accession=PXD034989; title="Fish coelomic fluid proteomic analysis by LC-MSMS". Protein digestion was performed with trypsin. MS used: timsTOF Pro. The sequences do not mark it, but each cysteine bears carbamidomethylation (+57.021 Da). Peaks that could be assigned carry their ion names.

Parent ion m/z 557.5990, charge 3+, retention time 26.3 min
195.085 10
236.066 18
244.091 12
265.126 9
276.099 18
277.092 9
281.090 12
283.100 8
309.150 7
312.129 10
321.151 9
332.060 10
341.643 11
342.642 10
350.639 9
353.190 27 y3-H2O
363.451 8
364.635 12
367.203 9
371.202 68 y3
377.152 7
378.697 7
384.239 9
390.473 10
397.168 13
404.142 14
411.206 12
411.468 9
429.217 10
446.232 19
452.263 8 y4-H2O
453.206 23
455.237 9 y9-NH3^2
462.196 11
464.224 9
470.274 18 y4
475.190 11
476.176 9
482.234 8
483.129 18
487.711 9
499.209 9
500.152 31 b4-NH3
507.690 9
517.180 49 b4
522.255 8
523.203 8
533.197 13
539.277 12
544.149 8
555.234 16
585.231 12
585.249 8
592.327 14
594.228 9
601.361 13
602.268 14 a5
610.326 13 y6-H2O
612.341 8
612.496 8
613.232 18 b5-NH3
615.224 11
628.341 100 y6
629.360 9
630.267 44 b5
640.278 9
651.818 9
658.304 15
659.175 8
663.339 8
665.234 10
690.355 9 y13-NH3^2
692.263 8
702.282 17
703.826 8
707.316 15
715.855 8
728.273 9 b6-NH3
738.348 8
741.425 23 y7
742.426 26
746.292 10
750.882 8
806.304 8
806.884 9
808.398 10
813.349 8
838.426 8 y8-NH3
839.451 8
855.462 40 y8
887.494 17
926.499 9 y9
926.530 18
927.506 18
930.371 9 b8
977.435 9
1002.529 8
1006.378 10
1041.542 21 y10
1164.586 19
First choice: NCQNLDANLASVHSK
Certainty: almost certain, 99%
Close rivals: none
Mods: only the fixed ones | Elemental formula: C67H111N23O25S | Intensity explained: 37% | Bonds covered: 8 of 14 | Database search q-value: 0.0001 | Observed mass: 1669.775 Da | Residues whose order the peaks leave open: N1-N4, A10-S11, H13-K15